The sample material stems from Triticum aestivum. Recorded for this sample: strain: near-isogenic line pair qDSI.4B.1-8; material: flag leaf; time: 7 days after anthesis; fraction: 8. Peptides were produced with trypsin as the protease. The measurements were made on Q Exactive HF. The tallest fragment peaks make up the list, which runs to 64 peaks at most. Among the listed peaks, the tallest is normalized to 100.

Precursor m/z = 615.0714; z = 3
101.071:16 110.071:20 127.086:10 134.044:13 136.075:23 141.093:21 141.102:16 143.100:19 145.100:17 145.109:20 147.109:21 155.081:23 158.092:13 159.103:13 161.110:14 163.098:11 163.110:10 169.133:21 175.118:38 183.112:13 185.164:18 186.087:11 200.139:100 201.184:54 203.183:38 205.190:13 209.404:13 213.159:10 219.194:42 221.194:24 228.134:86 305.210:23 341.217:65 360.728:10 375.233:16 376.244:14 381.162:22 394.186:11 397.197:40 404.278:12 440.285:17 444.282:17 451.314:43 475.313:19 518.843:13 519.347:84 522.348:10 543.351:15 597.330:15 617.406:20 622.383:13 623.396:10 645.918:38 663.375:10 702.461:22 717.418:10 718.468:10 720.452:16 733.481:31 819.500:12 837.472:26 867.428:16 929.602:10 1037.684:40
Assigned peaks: 451.314 (y1+ +K[iTRAQ8plex]), 1037.684 (y4+ +PGK[iTRAQ8plex]), 519.347 (y4++), 617.406 (y6++ +PV), 645.918 (y7++ +G), 702.461 (y8++ +I), 228.134 (b2+ +NI), 341.217 (b3+ +L), 440.285 (b4+ +V), 200.139 (a2+), 305.210 (tag ion)
Best candidate: NILVIGPVPGK[iTRAQ8plex]K[iTRAQ8plex] (99%)
Modified residues: an iTRAQ 8-plex tag on K11 and an iTRAQ 8-plex tag on K12 | Molecular formula: C72[13C]14H151N21[15N]2O20 | Cleavages seen: 7 of 11 | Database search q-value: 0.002 | Measured neutral mass: 1842.192 Da